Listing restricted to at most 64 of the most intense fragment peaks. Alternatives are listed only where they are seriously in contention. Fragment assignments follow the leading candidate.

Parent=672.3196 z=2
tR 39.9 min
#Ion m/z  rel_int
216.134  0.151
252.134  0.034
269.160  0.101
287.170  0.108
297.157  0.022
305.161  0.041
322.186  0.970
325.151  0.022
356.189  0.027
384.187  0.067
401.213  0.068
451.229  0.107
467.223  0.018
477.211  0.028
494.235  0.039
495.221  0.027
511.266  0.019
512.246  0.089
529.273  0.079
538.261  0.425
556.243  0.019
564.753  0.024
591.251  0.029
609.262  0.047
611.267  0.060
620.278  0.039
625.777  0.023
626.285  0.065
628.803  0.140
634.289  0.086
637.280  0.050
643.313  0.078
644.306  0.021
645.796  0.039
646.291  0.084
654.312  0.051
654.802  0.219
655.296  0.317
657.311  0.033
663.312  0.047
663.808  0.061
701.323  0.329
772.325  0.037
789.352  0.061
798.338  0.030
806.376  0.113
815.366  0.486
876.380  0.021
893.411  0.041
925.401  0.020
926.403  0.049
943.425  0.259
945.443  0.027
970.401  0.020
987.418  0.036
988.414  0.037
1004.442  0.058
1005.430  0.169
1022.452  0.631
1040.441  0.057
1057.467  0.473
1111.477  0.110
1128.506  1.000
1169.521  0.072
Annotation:
mz,ion
322.186,y2
451.229,y3
538.261,y4
701.323,y5
815.366,y6
943.425,y7
1057.467,y8
1128.506,y9
564.753,y9++
628.803,y10++
216.134,b2
287.170,b3
401.213,b4
529.273,b5
643.313,b6
806.376,b7
893.411,b8
1022.452,b9
1169.521,b10
305.161,y2-NH3
798.338,y6-NH3
926.403,y7-NH3
1040.441,y8-NH3
1111.477,y9-NH3
556.243,y9-NH3++
269.160,b3-H2O
384.187,b4-NH3
511.266,b5-H2O
512.246,b5-NH3
626.285,b6-NH3
789.352,b7-NH3
876.380,b8-NH3
1004.442,b9-H2O
1005.430,b9-NH3
663.312,prec-H2O++
663.808,prec-NH3++
Rank 1: SKANQNYSEFR (very strong, 99%)
Modifications: none
Molecular formula: C57H86N18O20
Theoretical neutral mass: 1342.6266 Da
Mass error: -1.4 ppm
Cleavages seen: 10 of 10
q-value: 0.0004
Order taken from the database: none

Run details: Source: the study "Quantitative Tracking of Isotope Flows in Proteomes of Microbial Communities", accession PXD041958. Sample details: organism: acid mine drainage microbial community; material: biofilm; time: time point 0; setting: laboratory bioreactor, 40 °C, aerobic. Peptides were produced with trypsin as the protease. Mass spectrometer: LTQ Orbitrap Velos. Fragmentation method: CID.